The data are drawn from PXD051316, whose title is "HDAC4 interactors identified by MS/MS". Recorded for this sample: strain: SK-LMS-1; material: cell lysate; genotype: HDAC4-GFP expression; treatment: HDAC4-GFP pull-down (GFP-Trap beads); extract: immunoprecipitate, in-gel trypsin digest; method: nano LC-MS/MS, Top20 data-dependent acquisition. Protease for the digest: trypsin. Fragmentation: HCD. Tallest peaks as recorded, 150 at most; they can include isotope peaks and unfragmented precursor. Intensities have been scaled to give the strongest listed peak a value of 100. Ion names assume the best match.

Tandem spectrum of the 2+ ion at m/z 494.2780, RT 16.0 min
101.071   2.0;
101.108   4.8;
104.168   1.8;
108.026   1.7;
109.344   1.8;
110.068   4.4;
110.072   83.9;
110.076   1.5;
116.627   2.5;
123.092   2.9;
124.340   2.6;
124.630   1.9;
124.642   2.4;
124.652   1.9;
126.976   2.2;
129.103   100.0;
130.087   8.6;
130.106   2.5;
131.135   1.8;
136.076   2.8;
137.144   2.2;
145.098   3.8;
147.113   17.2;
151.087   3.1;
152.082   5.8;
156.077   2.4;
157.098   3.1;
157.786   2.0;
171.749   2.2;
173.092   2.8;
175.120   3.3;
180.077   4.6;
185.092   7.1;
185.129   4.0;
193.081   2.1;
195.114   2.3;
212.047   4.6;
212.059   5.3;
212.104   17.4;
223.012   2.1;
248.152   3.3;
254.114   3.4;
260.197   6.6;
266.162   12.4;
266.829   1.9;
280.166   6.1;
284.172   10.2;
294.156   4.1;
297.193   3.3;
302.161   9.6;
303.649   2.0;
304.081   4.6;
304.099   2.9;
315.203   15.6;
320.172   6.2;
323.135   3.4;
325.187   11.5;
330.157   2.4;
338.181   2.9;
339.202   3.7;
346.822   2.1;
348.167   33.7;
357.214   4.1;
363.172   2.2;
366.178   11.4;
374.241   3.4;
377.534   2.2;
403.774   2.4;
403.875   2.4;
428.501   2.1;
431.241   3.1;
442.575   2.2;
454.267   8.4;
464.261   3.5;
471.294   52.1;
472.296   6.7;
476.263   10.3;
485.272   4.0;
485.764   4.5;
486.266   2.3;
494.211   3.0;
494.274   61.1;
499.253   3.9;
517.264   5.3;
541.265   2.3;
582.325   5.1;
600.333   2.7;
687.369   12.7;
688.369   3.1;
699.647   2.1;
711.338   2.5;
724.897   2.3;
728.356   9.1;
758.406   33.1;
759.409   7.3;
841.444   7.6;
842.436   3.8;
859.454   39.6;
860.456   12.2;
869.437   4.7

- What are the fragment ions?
  147.113 is y1, 260.197 is y2, 374.241 is y3, 471.294 is y4, 600.333 is y5, 687.369 is y6, 758.406 is y7, 859.454 is y8, 517.264 is b5, 728.356 is b7, 841.444 is b8, 129.103 is y1-H2O, 130.087 is y1-NH3, 357.214 is y3-NH3, 454.267 is y4-NH3, 582.325 is y5-H2O, 842.436 is y8-NH3, 499.253 is b5-H2O, 711.338 is b7-NH3, 101.108 is a1, 485.272 is prec-H2O++, 485.764 is prec-NH3++, 325.187 is int. PNL, 130.106 is y1-H2O isotope, 472.296 is y4 isotope, 486.266 is prec-NH3++ isotope, 688.369 is y6 isotope, 759.409 is y7 isotope, 860.456 is y8 isotope

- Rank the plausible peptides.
  KTASEPNLK
Confidence: secure, 99%
Runners-up: nothing close

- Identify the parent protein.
  Histone deacetylase 9 (HDAC9, Q9UKV0), residues 217 to 225 (shared; other genes: 2).

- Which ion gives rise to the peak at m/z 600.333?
  What appears at m/z 600.333 is y5, namely the last 5 residues (EPNLK), charge 1+.